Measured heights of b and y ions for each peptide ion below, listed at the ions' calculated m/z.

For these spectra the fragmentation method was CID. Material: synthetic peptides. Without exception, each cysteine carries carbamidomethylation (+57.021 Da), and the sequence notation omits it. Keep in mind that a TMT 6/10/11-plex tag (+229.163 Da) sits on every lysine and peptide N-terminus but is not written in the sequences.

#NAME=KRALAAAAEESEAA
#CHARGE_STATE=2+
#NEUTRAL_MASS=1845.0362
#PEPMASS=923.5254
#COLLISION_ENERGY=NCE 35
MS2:
570.885=60 = b7 2+;606.403=70 = b8 2+;
670.924=260 = b9 2+;735.446=460 = b10 2+;
778.962=160 = b11 2+;814.566=40 = b3;
843.483=1000 = b12 2+;879.002=520 = b13 2+;
998.688=40 = b5;1069.725=40 = b6;
1140.762=30 = b7;1211.799=30 = b8;
1340.841=20 = b9;1469.884=20 = b10
END

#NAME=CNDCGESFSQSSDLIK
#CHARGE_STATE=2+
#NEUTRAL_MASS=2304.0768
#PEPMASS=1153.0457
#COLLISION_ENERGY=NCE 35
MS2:
376.276=500 = y1;390.201=39 = b1;
489.360=171 = y2;504.244=92 = b2;
602.444=974 = y3;619.271=1000 = b3;
627.351=13 = y9 2+;717.471=92 = y4;
779.301=158 = b4;804.503=158 = y5;
836.323=105 = b5;843.914=79 = y13 2+;
891.535=342 = y6;901.427=39 = y14 2+;
958.449=92 = y15 2+;965.365=553 = b6;
1019.593=132 = y7;1052.397=237 = b7;
1106.625=408 = y8;1199.466=276 = b8;
1253.694=197 = y9;1286.498=118 = b9;
1340.726=540 = y10;1414.557=211 = b10;
1469.769=66 = y11;1501.589=105 = b11;
1526.790=118 = y12;1588.620=53 = b12;
1686.821=697 = y13;1703.647=881 = b13;
1801.848=53 = y14;1816.732=171 = b14;
1915.891=39 = y15;1929.816=382 = b15
END

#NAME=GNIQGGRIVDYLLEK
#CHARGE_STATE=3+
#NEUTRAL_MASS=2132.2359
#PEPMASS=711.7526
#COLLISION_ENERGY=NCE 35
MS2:
376.276=70 = y1;401.235=30 = b2;
456.764=80 = b7 2+;505.318=90 = y2;
513.306=20 = b8 2+;514.319=30 = b3;
562.841=30 = b9 2+;611.368=30 = y8 2+;
618.402=90 = y3;620.354=1000 = b10 2+;
642.377=50 = b4;701.886=20 = b11 2+;
731.486=40 = y4;746.440=20 = y11 2+;
758.428=80 = b12 2+;810.470=20 = y12 2+;
814.970=60 = b13 2+;867.012=20 = y13 2+;
879.491=100 = b14 2+;894.550=390 = y5;
924.033=20 = y14 2+;1009.577=40 = y6;
1108.645=20 = y7;1221.729=10 = y8;
1239.701=20 = b10
END